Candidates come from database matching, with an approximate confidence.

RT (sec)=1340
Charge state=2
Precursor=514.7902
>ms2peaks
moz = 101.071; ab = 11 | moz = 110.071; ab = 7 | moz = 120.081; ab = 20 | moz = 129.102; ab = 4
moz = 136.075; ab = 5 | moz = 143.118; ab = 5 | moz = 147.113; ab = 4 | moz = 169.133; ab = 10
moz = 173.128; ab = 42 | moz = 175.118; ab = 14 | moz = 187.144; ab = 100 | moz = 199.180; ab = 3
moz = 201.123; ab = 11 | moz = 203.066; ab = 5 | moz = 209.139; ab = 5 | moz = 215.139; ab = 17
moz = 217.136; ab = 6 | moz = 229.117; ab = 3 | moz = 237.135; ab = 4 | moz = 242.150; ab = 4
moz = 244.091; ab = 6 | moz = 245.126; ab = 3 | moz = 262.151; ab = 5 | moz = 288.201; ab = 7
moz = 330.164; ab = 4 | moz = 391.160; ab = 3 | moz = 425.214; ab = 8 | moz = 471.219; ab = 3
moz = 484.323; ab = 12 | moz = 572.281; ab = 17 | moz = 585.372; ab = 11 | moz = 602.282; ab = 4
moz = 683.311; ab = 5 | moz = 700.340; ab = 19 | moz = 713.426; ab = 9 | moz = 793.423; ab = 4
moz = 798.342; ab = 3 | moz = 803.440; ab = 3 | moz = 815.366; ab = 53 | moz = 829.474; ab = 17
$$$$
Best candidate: SDLQTPLVR
ID confidence: 85%
Calculated monoisotopic mass: 1027.5662 Da | Cleavages seen: 5 of 8 | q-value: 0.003 | Protein match: Delta(24)-sterol reductase (DIM, Q39085) | Protein positions: 2-10 | Precursor neutral mass: 1027.566 Da
Ions assigned: imm(Q) (101.07), y1 (175.12), b2 (203.07), y4 (484.32), y5 (585.37), y6 (713.43)

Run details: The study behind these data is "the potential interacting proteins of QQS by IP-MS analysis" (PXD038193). Biological source: Arabidopsis thaliana. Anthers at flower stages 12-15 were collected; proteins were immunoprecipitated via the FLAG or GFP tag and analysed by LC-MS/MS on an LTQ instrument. Sample details: material: anthers; time: flower stage 12-15; genotype: wild type; extract: anti-FLAG immunoprecipitation. Proteins were cut into peptides with trypsin. Spectra were recorded on LTQ using HCD fragmentation.